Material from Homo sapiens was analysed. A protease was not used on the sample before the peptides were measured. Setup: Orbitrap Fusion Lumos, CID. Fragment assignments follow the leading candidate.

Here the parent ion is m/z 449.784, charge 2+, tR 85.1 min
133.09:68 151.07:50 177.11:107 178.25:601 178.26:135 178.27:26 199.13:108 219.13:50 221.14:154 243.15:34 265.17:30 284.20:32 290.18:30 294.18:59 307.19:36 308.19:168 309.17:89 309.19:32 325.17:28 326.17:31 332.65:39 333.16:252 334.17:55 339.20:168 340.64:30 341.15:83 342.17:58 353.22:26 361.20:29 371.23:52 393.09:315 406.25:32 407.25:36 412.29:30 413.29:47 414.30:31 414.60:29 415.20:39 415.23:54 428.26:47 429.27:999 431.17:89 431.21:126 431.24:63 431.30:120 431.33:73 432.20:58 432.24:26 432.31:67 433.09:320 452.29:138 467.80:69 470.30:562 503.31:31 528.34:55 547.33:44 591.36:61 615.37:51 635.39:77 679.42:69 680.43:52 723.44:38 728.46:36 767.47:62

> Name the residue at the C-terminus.
L/I = leucine or isoleucine.

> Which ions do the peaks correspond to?
y2 at 219.13 | y4 at 429.27 | y5 at 528.34 | y6 at 615.37 | y7 at 728.46 | b3 at 284.20 | b4 at 371.23 | b5 at 470.30 | b7 at 680.43 | b8 at 767.47 | b4-H2O at 353.22 | b5-H2O at 452.29

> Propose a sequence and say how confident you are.
GIISVPLSI
Estimated confidence: very high
Also possible: nothing close

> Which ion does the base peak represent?
The peak at m/z 429.27 is assigned to y4, which represents the last 4 residues (PLSI), charge 1+.

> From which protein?
Dehydrogenase/reductase SDR family member 7 (DHRS7, Q9Y394), residues 193 to 201.